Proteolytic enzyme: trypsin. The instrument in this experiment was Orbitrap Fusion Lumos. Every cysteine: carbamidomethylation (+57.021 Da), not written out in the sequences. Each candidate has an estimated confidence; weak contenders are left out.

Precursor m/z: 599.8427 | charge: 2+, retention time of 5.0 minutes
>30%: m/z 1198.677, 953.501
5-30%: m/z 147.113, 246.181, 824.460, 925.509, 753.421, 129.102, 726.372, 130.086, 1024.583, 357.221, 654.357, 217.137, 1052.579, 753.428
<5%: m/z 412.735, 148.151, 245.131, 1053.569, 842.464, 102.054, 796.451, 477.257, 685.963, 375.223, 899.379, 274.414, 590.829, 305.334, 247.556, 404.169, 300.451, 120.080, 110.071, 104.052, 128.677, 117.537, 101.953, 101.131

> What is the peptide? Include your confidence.
LSRPEAVAEVK
How sure: very strong, 99%
Other candidates: none

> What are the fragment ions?
102.05 imm(E) | 129.10 y1-H2O | 130.09 y1-NH3 | 147.11 y1 | 246.18 y2 | 357.22 b3 | 375.22 y3 | 412.74 b8++ | 477.26 b9++ | 590.83 precursor-H2O++ | 654.36 b6 | 753.43 b7 | 824.46 b8 | 842.46 y8 | 925.51 a9 | 953.50 b9 | 1024.58 a10 | 1052.58 b10 | 1198.68 precursor

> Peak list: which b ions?
b3, b6, b7, b8, b9 and b10.

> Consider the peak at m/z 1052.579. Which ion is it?
m/z 1052.579 = b10; the first 10 residues (LSRPEAVAEV), charge 1+.

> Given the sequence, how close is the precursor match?
Calc. m/z 599.8431, error -0.7 ppm.

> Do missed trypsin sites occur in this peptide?
No site was missed.